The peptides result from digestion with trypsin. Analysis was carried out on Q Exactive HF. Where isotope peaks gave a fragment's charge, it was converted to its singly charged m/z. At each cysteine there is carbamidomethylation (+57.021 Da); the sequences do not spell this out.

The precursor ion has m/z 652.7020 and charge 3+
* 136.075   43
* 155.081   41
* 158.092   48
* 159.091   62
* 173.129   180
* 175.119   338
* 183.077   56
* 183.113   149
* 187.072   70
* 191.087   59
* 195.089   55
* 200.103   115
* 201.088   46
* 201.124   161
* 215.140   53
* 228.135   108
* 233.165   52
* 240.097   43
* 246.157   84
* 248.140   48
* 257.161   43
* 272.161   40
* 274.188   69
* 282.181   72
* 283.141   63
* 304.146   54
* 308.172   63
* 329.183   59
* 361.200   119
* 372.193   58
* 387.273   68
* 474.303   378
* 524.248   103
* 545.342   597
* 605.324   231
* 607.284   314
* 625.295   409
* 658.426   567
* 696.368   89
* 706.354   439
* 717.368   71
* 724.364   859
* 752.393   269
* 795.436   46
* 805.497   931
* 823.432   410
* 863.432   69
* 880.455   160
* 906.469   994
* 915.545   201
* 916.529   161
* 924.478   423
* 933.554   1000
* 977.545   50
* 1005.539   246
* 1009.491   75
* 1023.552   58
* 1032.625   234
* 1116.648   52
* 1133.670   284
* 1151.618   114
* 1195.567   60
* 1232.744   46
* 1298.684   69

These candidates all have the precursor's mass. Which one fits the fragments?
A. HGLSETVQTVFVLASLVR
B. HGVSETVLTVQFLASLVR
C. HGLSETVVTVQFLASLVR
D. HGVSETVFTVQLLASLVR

It's C: HGLSETVVTVQFLASLVR. Counting the matched b and y ions gives 13 for A, 16 for B, 21 for C and 8 for D.

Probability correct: 0.99
Peak identities: y1 +R at 175.119, y2 +V at 274.188, y3 +L at 387.273, y4 +S at 474.303, y5 +A at 545.342, y6 +L at 658.426, y7 +F at 805.497, y8 +Q at 933.554, y9 +V at 1032.625, y10 +T at 1133.670, y11 +V at 1232.744, b2 +HG at 195.089, b3 +L at 308.172, b5 +SE at 524.248, b6 +T at 625.295, b7 +V at 724.364, b8 +V at 823.432, b9 +T at 924.478, b10 +V at 1023.552, b11 +Q at 1151.618, b12 +F at 1298.684, y1-NH3 at 158.092, y2-NH3 at 257.161, y8-H2O at 915.545, y8-NH3 at 916.529, y10-NH3 at 1116.648, b6-H2O at 607.284, b6-H2O^2 at 304.146, b7-H2O at 706.354, b9-H2O at 906.469, b10-H2O at 1005.539, a7 at 696.368, a8 at 795.436, int. LS-CO at 173.129, int. LS-H2O at 183.113, int. LS at 201.124, int. VQ at 228.135, int. LAS at 272.161, int. TVQ at 329.183